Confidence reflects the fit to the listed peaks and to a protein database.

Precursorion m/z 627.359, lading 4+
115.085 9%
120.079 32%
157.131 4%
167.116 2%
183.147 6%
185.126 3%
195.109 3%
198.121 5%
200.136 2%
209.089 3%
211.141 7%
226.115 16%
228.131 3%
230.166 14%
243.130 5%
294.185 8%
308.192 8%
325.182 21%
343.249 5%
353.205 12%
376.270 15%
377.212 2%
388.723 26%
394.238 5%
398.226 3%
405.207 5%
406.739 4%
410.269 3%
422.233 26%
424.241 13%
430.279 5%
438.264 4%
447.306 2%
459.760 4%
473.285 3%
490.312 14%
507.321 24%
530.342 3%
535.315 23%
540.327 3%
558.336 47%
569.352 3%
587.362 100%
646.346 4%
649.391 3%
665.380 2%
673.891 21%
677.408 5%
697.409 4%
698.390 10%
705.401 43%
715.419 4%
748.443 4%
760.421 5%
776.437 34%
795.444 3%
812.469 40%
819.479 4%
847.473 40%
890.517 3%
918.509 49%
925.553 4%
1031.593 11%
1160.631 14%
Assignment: (+229.16)-LSQFAAALEPPLNLPQPNK(+229.16) (near certain)
Matched intensity: 85%; Source protein: Sodium channel protein type 1 subunit alpha (Scn1a, A2APX8); Position in protein: 1828-1846; Taxon: Mus musculus; Order not fixed by the main ion series: P10-N13
Ion assignments: 587.36 [y3], 918.51 [b7], 558.34 [b3], 705.40 [b4], 812.47 [y5], 847.47 [b6], 776.44 [b5], 120.08 [F immonium], 422.23 [internal-PPLN], 535.32 [internal-PPLNL], 673.89 [y10++], 325.18 [internal-PLN], 226.12 [internal-PQ], 376.27 [y1], 230.17 [whole tag], 1160.63 [b9], 490.31 [y2], 1031.59 [b8], 698.39 [y4-NH3], 294.19 [y3++], 308.19 [internal-PPL], 211.14 [internal-PL], 183.15 [internal-PL-CO], 343.25 [b1], 198.12 [internal-PQ-CO], 430.28 [b2], 243.13 [internal-LE], 677.41 [a4], 748.44 [a5], 925.55 [y6], 819.48 [a6], 157.13 [internal-AL-CO], 697.41 [y4-H2O], 715.42 [y4], 438.26 [internal-PLNL], 406.74 [y5++], 890.52 [a7], 228.13 [internal-LN], 473.29 [y2-NH3], 540.33 [b3-H2O], 185.13 [internal-AL], 195.11 [internal-PP], 569.35 [y3-H2O], 398.23 [y5-NH3++], 795.44 [y5-NH3], 530.34 [a3], 167.12 [internal-PP-CO], 665.38 [y10-NH3++], 200.14 [internal-LN-CO]

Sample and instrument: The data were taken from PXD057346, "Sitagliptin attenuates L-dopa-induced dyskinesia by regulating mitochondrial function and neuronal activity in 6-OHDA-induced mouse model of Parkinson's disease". The biological material was derived from Mus musculus. Sample details: run type: fraction series; material: striatum; mixed conditions: vehicle + L-dopa and sitagliptin + L-dopa; fraction: fraction 01. Proteolysis was carried out with trypsin. Instrument = Orbitrap Exploris 240; fragmentation = HCD.